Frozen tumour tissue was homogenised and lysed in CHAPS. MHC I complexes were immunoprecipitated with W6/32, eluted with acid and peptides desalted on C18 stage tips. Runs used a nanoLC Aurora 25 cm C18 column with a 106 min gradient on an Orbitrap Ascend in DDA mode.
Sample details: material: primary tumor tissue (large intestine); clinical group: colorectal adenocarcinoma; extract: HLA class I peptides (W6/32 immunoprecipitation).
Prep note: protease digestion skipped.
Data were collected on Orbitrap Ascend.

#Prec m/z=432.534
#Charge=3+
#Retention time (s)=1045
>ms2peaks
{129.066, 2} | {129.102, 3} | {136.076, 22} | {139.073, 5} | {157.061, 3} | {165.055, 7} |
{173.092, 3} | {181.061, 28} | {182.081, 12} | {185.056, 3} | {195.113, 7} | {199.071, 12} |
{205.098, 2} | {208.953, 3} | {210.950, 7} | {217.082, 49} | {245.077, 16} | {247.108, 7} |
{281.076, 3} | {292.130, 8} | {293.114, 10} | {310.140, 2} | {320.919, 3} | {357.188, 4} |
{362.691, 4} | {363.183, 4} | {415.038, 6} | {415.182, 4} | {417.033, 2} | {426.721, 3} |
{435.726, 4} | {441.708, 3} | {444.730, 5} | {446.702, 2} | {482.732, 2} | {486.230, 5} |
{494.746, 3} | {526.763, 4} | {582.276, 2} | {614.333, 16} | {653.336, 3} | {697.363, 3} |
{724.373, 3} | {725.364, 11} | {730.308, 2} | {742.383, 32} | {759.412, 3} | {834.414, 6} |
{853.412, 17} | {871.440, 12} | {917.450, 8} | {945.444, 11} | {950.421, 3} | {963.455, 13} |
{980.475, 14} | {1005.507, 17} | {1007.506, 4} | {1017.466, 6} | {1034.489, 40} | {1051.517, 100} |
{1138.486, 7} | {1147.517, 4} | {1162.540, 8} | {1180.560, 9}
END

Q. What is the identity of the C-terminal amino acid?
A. Y = tyrosine.

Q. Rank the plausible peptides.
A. DEAEREKQQY
Match probability: 99%

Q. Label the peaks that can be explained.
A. {"imm Y": 136.076, "y1+": 182.081, "a2+": 217.082, "b2+": 245.077, "b5-H2O++": 292.130, "y2-NH3+": 293.114, "y2+": 310.140, "internal AER": 357.188, "internal EAER": 486.230, "y9-NH3++": 582.276, "y6-NH3+": 834.414, "y7-NH3+": 963.455, "y7+": 980.475, "y8-NH3+": 1034.489, "y8+": 1051.517, "y9-H2O+": 1162.540, "y9+": 1180.560}

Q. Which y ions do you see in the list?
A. y1, y2, y7, y8 and y9.

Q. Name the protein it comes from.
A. SWI/SNF-related matrix-associated actin-dependent regulator of chromatin subfamily E member 1-related (HMG20B, Q9P0W2), residues 121 to 130.